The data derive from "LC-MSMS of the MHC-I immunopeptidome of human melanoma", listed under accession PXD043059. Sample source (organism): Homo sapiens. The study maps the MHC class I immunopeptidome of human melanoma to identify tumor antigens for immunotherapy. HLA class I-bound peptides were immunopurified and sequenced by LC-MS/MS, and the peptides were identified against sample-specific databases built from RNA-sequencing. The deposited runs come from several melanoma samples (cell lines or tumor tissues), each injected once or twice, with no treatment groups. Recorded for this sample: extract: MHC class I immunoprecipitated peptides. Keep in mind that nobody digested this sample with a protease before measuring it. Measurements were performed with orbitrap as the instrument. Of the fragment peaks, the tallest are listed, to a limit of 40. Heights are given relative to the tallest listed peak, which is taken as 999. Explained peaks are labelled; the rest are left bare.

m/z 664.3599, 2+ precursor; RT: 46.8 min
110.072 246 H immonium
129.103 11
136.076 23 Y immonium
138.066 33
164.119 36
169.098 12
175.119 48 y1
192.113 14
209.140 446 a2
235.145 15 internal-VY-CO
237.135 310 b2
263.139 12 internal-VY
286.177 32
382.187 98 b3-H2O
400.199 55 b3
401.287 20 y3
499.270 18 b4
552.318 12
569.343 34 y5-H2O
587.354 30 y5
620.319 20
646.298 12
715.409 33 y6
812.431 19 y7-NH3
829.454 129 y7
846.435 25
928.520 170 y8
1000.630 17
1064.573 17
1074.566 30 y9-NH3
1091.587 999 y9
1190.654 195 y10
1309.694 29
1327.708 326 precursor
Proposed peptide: HVYVNQGEILR
ID confidence: firm
Close rivals: n/a
PTMs: none
Precursor mass error: +0.6 ppm
Explained intensity: 92%
Bonds covered: 8 of 10
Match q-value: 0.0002
Source protein: Prostate tumor-overexpressed gene 1 protein (PTOV1, Q86YD1)
Taxon: Homo sapiens
Neutral mass: 1326.705 Da